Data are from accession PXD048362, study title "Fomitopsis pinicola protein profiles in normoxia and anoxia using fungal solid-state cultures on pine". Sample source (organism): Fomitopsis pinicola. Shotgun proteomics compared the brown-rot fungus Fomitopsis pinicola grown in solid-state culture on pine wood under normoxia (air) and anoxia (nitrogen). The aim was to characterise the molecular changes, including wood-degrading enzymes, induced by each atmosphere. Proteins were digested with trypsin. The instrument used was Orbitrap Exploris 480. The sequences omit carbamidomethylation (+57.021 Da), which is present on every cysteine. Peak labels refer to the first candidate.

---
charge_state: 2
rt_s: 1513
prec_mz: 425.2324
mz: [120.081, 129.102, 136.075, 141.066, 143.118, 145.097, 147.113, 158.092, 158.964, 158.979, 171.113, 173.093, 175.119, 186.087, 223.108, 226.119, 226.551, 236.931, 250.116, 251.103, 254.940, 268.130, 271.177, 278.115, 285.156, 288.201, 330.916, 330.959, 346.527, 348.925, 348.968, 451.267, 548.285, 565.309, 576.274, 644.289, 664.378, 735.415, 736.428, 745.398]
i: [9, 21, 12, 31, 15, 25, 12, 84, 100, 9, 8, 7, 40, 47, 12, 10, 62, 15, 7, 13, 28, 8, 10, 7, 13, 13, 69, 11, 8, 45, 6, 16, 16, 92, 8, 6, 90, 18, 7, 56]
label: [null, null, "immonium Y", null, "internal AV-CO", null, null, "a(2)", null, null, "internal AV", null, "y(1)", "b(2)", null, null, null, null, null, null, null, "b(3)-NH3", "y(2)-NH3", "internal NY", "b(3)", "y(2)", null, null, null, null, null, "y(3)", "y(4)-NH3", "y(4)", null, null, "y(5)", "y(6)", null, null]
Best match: NAVNYLR, probability 99%
Modified residues: none | Formula: C37H60N12O11 | Error: -0.2 ppm | Explained intensity: 46% | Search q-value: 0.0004 | Measured neutral mass: 848.450 Da